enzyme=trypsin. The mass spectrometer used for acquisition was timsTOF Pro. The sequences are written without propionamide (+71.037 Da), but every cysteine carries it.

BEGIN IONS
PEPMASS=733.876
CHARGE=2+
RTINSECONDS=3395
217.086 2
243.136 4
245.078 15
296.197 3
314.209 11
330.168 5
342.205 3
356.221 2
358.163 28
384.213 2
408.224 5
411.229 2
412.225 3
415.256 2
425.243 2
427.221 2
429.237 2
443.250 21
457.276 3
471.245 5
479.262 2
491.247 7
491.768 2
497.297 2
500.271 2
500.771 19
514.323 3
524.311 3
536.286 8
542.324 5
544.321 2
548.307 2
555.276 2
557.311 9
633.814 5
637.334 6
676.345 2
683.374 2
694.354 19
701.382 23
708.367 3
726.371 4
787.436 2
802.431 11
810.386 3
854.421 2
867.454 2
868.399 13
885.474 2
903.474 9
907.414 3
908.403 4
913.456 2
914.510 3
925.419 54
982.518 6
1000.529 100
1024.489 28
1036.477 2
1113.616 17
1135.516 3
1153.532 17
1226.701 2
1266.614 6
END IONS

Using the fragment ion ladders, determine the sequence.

Precursor m/z 733.876 at 2+ works out to 1465.737 Da neutral mass.

Start at 19.018 (water plus a proton) and follow the y series from the C-terminus:
y 408.224: +389.206 = residues not identified by this step
y 479.262: +71.038 = A
y 536.286: +57.024 = G
y 637.334: +101.048 = T
y 694.354: +57.020 = G
y 868.399: +174.045 = C(+71.04)
y 925.419: +57.020 = G
y 1024.489: +99.070 = V
y 1153.532: +129.043 = E
y 1266.614: +113.082 = L/I
Intact peptide (MH+) less the final y ion: 200.13 = a gap that may be L/I + S, or T + V (this step gives no order)

b ions in order from the N-terminus, measured from a proton (1.007):
b 314.209: +313.202 = residues not identified by this step
b 443.250: +129.041 = E
b 542.324: +99.074 = V

Together the steps give {200.13}LEVGCGTGA{389.206}, with each open stretch written as its mass. L = Leu or Ile.

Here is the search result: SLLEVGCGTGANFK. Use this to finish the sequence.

The gap of 200.13 is SL, calculated 200.116.
The gap of 389.206 is NFK, calculated 389.206.
Total: 1465.724 Da calculated, 1465.737 Da from the precursor.

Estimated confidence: very high, 99%
Ion assignments: 243.136 = LE internal, 296.197 = b_3-H2O, 314.209 = b_3, 342.205 = LEV internal, 356.221 = LLE internal, 408.224 = y_3, 415.256 = a_4, 425.243 = b_4-H2O, 443.250 = b_4, 479.262 = y_4, 514.323 = a_5, 524.311 = b_5-H2O, 536.286 = y_5, 542.324 = b_5, 633.814 = y_12^2+, 637.334 = y_6, 676.345 = y_7-H2O, 694.354 = y_7, 868.399 = y_8, 907.414 = y_9-H2O, 908.403 = y_9-NH3, 913.456 = b_9-H2O, 925.419 = y_9, 1024.489 = y_10, 1135.516 = y_11-H2O, 1153.532 = y_11, 1266.614 = y_12